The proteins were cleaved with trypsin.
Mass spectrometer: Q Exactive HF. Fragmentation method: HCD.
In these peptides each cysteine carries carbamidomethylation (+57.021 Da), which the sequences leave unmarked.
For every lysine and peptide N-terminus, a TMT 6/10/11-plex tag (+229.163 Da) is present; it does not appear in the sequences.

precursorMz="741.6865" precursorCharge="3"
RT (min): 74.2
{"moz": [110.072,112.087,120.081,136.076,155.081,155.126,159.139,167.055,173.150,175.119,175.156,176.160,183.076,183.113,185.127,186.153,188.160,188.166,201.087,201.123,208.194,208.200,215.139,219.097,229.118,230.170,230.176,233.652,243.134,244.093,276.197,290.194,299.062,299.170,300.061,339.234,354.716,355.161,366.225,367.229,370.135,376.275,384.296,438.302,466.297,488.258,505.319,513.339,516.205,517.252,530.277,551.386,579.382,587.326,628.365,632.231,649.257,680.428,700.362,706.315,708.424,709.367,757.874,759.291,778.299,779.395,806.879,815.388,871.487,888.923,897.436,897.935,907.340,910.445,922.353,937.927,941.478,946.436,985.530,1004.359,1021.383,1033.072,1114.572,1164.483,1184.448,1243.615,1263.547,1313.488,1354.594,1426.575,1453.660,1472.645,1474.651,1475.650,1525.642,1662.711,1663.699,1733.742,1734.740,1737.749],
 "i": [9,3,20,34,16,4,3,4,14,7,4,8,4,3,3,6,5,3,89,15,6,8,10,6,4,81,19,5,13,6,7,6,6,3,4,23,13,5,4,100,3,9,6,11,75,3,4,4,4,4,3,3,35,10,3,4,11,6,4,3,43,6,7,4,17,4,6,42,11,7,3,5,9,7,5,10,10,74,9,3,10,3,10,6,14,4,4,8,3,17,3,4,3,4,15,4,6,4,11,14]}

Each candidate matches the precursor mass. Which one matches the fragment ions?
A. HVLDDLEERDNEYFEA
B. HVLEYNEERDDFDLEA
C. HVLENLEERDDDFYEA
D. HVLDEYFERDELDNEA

Answer B: HVLEYNEERDDFDLEA.

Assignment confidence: high, 99%
Marked peaks:
110.072,imm. H
112.087,imm. R-17
120.081,imm. F
136.076,imm. Y
201.087,y2-18
201.123,internal DL-28
215.139,internal LE-28
219.097,y2
229.118,internal DL
230.170,whole tag
233.652,b2(2+)
243.134,internal LE
244.093,internal NE
290.194,b3(2+)
339.234,a1
354.716,b4(2+)
367.229,b1
438.302,a2
466.297,b2
516.205,internal ERDD
551.386,a3
579.382,b3
680.428,a4
700.362,b9(2+)
708.424,b4
757.874,b10(2+)
806.879,b11-17(2+)
815.388,b11(2+)
871.487,b5
888.923,b12(2+)
937.927,b13-17(2+)
946.436,b13(2+)
985.530,b6
1114.572,b7
1243.615,b8